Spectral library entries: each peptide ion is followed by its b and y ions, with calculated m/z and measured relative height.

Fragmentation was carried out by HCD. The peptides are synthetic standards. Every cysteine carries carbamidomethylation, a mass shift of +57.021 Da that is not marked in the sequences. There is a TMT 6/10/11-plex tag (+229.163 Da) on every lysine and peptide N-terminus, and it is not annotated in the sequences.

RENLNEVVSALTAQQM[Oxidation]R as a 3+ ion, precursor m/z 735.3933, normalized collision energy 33
* 175.119:70 y1
* 258.161:30 b2 2+
* 315.182:40 b3 2+
* 428.746:150 b5 2+
* 450.213:30 y3
* 493.267:999 b6 2+
* 542.801:579 b7 2+
* 578.271:20 y4
* 592.335:330 b8 2+
* 635.851:280 b9 2+
* 649.309:70 y5
* 671.370:200 b10 2+
* 727.912:90 b11 2+
* 742.441:20 b4
* 750.356:130 y6
* 778.436:50 b12 2+
* 813.954:20 b13 2+
* 856.484:50 b5
* 863.440:70 y7
* 877.984:30 b14 2+
* 934.477:50 y8
* 942.013:10 b15 2+
* 985.526:220 b6
* 1021.510:130 y9
* 1084.595:130 b7
* 1120.578:60 y10
* 1183.663:40 b8
* 1219.646:10 y11
* 1270.695:30 b9
* 1341.732:40 b10
* 1626.901:10 b13

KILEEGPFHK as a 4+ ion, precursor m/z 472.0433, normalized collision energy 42
* 257.171:470 y2 2+
* 294.218:140 b1 2+
* 330.705:30 y3 2+
* 350.760:280 b2 2+
* 376.276:999 y1
* 379.232:40 y4 2+
* 407.302:390 b3 2+
* 407.742:50 y5 2+
* 471.823:779 b4 2+
* 513.335:529 y2
* 536.344:619 b5 2+
* 564.855:999 b6 2+
* 587.428:60 b1
* 613.381:70 b7 2+
* 660.403:130 y3
* 686.916:20 b8 2+
* 700.512:20 b2
* 757.456:20 y4
* 813.596:20 b3
* 814.477:20 y5
* 942.639:20 b4
* 1071.681:20 b5
* 1128.703:40 b6

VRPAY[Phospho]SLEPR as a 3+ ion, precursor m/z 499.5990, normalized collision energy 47
* 175.119:509 y1
* 243.174:50 b2 2+
* 272.172:999 y2
* 291.700:10 b3 2+
* 327.218:90 b4 2+
* 329.239:120 b1
* 401.214:20 y3
* 448.733:110 b5 2+
* 485.340:50 b2
* 492.249:120 b6 2+
* 514.298:30 y4
* 548.791:20 b7 2+
* 601.330:80 y5
* 613.313:10 b8 2+
* 844.360:20 y6
* 915.397:20 y7
* 983.491:20 b6
* 1012.450:40 y8

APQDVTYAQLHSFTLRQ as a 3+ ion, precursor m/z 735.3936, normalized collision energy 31
* 147.076:70 y1
* 301.207:579 b1
* 303.178:130 y2
* 416.262:100 y3
* 444.738:799 y7 2+
* 501.280:180 y8 2+
* 517.309:210 y4
* 526.319:150 b3
* 565.309:70 y9 2+
* 600.828:160 y10 2+
* 641.346:789 b4
* 664.378:340 y5
* 682.359:100 y11 2+
* 727.385:180 b11 2+
* 732.883:60 y12 2+
* 740.414:400 b5
* 751.410:999 y6
* 770.901:110 b12 2+
* 782.418:60 y13 2+
* 839.931:20 y14 2+
* 841.462:470 b6
* 844.436:20 b13 2+
* 888.469:829 y7
* 894.960:30 b14 2+
* 951.502:10 b15 2+
* 952.487:110 y16 2+
* 1001.553:290 y8
* 1004.525:150 b7
* 1029.552:10 b16 2+
* 1075.562:220 b8
* 1129.611:180 y9
* 1200.648:150 y10
* 1203.621:210 b9
* 1316.705:120 b10
* 1363.712:40 y11
* 1464.759:20 y12

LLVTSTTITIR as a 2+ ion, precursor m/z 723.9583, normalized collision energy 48
* 175.119:509 y1
* 288.203:80 y2
* 343.254:999 b1
* 389.251:50 y3
* 456.338:719 b2
* 502.335:40 y4
* 555.407:360 b3
* 656.454:130 b4
* 743.486:50 b5
* 791.462:40 y7
* 844.534:40 b6
* 892.510:30 y8
* 991.578:50 y9
* 1104.662:50 y10

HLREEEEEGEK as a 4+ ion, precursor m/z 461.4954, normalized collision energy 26
* 188.642:10 y1 2+
* 253.163:10 y2 2+
* 281.674:50 y3 2+
* 318.711:10 b3 2+
* 341.852:40 b6 3+
* 367.229:20 b1
* 376.276:999 y1
* 384.866:130 b7 3+
* 427.881:80 b8 3+
* 446.888:30 b9 3+
* 447.753:60 b5 2+
* 505.318:200 y2
* 512.275:350 b6 2+
* 562.340:350 y3
* 576.796:999 b7 2+
* 641.317:569 b8 2+
* 669.828:619 b9 2+
* 691.382:30 y4

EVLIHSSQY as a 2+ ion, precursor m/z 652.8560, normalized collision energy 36
* 182.081:30 y1
* 310.140:20 y2
* 359.213:120 b1
* 411.258:190 b5 2+
* 454.774:110 b6 2+
* 458.281:320 b2
* 498.290:50 b7 2+
* 562.319:20 b8 2+
* 571.365:929 b3
* 621.263:30 y5
* 684.449:999 b4
* 821.508:70 b5
* 908.540:20 b6

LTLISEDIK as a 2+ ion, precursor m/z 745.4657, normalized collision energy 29
* 343.254:440 b1
* 376.276:310 y1
* 444.302:220 b2
* 489.360:999 y2
* 557.386:360 b3
* 604.387:190 y3
* 670.470:500 b4
* 733.429:120 y4
* 757.502:100 b5
* 820.461:559 y5
* 886.545:100 b6
* 933.545:310 y6
* 1001.572:769 b7
* 1046.630:170 y7
* 1114.656:110 b8
* 1147.677:350 y8